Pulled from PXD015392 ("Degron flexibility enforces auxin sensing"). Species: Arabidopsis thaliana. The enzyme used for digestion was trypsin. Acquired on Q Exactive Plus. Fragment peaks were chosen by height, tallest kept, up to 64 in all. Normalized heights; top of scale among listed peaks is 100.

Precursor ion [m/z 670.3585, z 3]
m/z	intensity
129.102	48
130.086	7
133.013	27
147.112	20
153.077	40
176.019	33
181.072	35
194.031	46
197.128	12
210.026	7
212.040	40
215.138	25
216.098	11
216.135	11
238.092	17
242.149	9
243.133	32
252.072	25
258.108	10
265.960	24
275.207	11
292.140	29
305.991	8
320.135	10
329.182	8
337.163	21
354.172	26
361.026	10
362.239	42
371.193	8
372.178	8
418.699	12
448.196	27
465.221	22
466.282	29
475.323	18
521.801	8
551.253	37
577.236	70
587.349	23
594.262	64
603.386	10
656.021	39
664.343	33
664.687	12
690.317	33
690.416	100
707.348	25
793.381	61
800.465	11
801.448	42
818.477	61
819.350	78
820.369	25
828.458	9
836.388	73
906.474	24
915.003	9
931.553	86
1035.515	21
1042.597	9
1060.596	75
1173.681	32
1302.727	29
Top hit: [Carbamyl]-HGVQELEIELQSQLSKK (high)
Elemental formula: C86H145N25O30; Error: -2.6 ppm; Matched intensity: 68%; Protein's organism: Homo sapiens
Assignments: 147.112 [y1]; 275.207 [y2]; 362.239 [y3]; 475.323 [y4]; 603.386 [y5]; 690.416 [y6]; 818.477 [y7]; 931.553 [y8]; 466.282 [y8++]; 1060.596 [y9]; 1173.681 [y10]; 587.349 [y10++]; 1302.727 [y11]; 915.003 [y16++]; 181.072 [b1]; 238.092 [b2]; 337.163 [b3]; 465.221 [b4]; 594.262 [b5]; 707.348 [b6]; 354.172 [b6++]; 836.388 [b7]; 418.699 [b7++]; 129.102 [y1-H2O]; 130.086 [y1-NH3]; 800.465 [y7-H2O]; 801.448 [y7-NH3]; 1042.597 [y9-H2O]; 521.801 [y9-H2O++]; 448.196 [b4-NH3]; 577.236 [b5-NH3]; 690.317 [b6-NH3]; 153.077 [a1]; 664.687 [prec-NH3+++]; 215.138 [int EL-CO]; 216.098 [int QS]; 216.135 [int SK]; 242.149 [int LQ]; 243.133 [int EL]; 258.108 [int QE]; 329.182 [int LQS]; 371.193 [int QEL]; 372.178 [int ELE]